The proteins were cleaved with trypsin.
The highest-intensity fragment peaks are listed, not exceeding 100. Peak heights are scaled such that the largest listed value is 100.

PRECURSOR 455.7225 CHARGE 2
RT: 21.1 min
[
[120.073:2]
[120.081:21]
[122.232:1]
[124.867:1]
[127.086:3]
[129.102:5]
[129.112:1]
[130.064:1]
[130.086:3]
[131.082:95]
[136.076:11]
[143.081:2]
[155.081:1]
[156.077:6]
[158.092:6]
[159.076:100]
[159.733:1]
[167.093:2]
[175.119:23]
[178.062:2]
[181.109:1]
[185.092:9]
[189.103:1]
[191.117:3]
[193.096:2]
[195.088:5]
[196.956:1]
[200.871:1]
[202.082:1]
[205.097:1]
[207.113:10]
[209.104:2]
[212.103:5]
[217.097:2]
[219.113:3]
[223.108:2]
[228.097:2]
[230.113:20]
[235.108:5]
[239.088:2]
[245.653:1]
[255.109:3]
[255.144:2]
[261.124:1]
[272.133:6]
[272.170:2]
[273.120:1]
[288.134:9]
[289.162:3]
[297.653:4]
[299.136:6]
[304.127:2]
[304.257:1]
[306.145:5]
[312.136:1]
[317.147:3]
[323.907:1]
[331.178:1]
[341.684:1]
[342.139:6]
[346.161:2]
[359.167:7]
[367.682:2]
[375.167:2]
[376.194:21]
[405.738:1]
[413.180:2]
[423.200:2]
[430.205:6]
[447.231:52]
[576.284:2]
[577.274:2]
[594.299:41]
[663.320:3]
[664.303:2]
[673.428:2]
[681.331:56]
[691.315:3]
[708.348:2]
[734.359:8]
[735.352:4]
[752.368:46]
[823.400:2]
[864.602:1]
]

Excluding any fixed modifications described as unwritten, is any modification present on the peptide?
None to report.

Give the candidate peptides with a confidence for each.
SAASFASNR
P(correct): 99%
Competing matches: none

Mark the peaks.
y(1) +R 175.119
y(2) +N 289.162
y(3) +S 376.194
y(4) +A 447.231
y(5) +F 594.299
y(5)++ 297.653
y(6) +S 681.331
y(7) +A 752.368
y(8) +A 823.400
b(2) +SA 159.076
b(3) +A 230.113
b(4) +S 317.147
y(1)-NH3 158.092
y(2)-NH3 272.133
y(3)-NH3 359.167
y(4)-NH3 430.205
y(5)-H2O 576.284
y(5)-NH3 577.274
y(6)-H2O 663.320
y(6)-NH3 664.303
y(7)-H2O 734.359
y(7)-H2O++ 367.682
b(3)-H2O 212.103
b(4)-H2O 299.136
a(2) 131.082
internal AA 143.081
internal FA-CO 191.117
internal SN 202.082
internal SF-CO 207.113
internal SF-H2O 217.097
internal FA 219.113
internal SF 235.108
internal ASN-H2O 255.109
internal ASN 273.120
internal ASF-H2O 288.134
internal ASF 306.145
immonium F 120.081
immonium R 129.112

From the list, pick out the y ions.
y1, y2, y3, y4, y5, y6, y7 and y8.